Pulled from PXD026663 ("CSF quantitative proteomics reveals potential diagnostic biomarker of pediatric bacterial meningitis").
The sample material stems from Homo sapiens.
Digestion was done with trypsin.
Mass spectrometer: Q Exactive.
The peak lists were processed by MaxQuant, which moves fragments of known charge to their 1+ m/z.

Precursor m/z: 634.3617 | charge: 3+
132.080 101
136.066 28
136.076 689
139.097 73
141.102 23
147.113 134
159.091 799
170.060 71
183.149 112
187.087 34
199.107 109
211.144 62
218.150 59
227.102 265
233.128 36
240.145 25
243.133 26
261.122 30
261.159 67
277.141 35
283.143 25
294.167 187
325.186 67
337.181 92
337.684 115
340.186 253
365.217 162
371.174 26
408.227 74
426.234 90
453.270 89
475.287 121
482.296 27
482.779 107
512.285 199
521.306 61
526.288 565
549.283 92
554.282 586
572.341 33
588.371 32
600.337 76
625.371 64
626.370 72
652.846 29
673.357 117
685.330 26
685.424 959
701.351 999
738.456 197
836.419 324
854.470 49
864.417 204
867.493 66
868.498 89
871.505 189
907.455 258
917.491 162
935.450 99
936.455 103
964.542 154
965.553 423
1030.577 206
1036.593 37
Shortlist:
1. KFIC(+57.02)PLTGLWPINTLK (0.99)
Mods: carbamidomethylation on C4
Formula: C91H145N21O21S
Monoisotopic mass: 1900.0645 Da
Precursor error: -0.6 ppm
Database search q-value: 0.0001
Protein: Beta-2-glycoprotein 1 (APOH, P02749)
Protein positions: 63-78
Neutral mass: 1900.063 Da
Residues whose order the peaks leave open: K1-C4, P5-T7, N13-L15
Ions assigned: 685.424 is y6, 159.091 is imm W, 1030.577 is b9, 871.505 is y7, 917.491 is b8, 147.113 is y1, 475.287 is y4, 549.283 is b4, 426.234 is int PINT, 325.186 is int PIN, 521.306 is y9 2+, 854.470 is y7-NH3, 588.371 is y5, 482.296 is int PLTGL, 371.174 is int IC(+57.02)P